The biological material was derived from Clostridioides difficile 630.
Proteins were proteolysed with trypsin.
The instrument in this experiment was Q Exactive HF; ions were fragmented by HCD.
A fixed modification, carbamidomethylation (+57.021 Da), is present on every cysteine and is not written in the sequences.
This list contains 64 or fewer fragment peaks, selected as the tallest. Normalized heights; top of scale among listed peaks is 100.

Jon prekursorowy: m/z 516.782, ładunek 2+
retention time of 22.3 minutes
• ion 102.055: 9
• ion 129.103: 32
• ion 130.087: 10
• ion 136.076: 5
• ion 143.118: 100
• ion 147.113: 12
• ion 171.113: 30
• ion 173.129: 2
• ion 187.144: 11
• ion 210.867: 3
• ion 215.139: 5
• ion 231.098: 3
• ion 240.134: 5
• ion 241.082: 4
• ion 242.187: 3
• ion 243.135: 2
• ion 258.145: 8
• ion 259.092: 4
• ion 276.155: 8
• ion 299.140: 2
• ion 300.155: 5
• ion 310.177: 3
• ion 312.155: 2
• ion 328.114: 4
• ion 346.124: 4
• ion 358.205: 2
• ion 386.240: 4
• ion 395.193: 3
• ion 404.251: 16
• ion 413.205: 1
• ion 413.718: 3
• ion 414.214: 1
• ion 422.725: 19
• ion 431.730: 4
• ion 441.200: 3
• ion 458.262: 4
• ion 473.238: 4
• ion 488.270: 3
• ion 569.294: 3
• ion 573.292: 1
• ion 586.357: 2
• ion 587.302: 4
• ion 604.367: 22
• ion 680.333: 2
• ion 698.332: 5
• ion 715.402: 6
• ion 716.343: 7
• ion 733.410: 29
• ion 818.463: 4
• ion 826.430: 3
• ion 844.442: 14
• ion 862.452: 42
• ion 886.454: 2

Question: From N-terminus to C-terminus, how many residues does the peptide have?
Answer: It contains 9 residues.

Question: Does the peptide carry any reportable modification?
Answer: None to report.

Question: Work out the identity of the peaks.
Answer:
  147.113 y1
  276.155 y2
  404.251 y3
  604.367 y5
  733.410 y6
  862.452 y7
  431.730 y7^2
  488.270 y8^2
  171.113 b2
  300.155 b3
  886.454 b8
  129.103 y1-H2O
  130.087 y1-NH3
  258.145 y2-H2O
  386.240 y3-H2O
  586.357 y5-H2O
  715.402 y6-H2O
  358.205 y6-H2O^2
  844.442 y7-H2O
  422.725 y7-H2O^2
  143.118 a2
  215.139 int LE-CO
  231.098 int EE-CO
  241.082 int EE-H2O
  242.187 int IK
  243.135 int LE
  259.092 int EE
  328.114 int EES-H2O
  346.124 int EES
  458.262 int ESIK
  102.055 imm. E

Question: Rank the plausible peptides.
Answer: GLEESIKEK
Estimated confidence: 99%

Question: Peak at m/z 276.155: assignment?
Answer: For m/z 276.155, the assignment is y2: the last 2 residues (EK), charge 1+.